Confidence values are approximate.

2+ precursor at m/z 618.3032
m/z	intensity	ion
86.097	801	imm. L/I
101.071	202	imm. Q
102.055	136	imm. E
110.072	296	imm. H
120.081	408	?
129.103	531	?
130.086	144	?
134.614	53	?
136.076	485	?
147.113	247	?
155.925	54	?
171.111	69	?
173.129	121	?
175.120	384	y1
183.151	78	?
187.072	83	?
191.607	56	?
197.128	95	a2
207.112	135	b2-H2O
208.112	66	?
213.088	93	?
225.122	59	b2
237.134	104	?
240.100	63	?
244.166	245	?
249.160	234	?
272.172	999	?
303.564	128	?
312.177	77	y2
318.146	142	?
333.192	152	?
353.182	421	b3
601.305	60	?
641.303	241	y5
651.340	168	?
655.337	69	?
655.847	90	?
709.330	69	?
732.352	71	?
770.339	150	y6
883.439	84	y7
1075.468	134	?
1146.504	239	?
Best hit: [-17.0265]-QLQLEAEEHR (firm, 99%)
Formula: C52H82N16O19; Theoretical neutral mass: 1234.5942 Da; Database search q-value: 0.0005; From protein: Leucine rich repeat containing 47 (LRRC47, A0AAA9TA93); Protein positions: 485-494; Precursor neutral mass: 1234.592 Da; Order taken from the database: Q1-L2, A6-E8

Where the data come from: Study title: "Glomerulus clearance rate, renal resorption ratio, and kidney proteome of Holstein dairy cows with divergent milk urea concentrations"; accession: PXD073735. The analysed material came from Bos taurus. The protease here was trypsin. Spectra from Q Exactive HF.